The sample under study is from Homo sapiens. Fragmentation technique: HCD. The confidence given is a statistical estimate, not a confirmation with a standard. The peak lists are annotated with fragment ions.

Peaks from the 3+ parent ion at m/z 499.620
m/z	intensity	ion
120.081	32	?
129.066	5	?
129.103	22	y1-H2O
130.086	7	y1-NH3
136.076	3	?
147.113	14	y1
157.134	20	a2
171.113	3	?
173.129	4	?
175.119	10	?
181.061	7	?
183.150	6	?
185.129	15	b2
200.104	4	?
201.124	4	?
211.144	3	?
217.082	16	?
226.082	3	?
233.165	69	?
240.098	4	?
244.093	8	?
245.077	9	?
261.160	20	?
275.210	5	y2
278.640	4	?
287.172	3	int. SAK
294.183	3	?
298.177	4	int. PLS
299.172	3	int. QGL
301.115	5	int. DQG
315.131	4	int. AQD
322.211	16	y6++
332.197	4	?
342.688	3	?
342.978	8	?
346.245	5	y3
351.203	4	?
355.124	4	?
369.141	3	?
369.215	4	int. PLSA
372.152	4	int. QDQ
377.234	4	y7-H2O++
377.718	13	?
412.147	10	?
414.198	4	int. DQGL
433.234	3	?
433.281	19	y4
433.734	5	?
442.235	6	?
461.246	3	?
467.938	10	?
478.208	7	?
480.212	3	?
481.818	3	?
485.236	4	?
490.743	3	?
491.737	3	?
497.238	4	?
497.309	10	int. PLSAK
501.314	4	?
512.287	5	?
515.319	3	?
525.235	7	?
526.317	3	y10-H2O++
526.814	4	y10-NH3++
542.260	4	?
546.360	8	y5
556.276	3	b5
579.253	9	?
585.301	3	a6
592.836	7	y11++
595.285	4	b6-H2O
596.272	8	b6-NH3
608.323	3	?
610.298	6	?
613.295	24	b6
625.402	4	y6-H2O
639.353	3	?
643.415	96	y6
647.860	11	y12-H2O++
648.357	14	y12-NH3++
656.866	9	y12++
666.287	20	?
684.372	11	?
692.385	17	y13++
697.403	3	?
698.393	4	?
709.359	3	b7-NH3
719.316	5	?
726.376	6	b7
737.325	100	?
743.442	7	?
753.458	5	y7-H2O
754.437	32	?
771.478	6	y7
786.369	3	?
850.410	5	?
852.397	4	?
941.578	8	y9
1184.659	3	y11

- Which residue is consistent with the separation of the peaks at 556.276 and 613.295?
  The residue matching the gap of 57.019 is glycine (G), residue mass 57.021.

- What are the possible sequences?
  LAQDQGLQPLSAKK
Assignment confidence: 99%

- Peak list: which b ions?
  b2, b5, b6 and b7.

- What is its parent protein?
  Protocadherin-12 (PCDH12, Q9NPG4), residues 431 to 444.

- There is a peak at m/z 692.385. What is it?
  The ion at m/z 692.385 is y13++, corresponding to the last 13 residues (AQDQGLQPLSAKK), charge 2+.

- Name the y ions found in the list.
  y1, y2, y3, y4, y5, y6, y7, y9, y11, y12 and y13.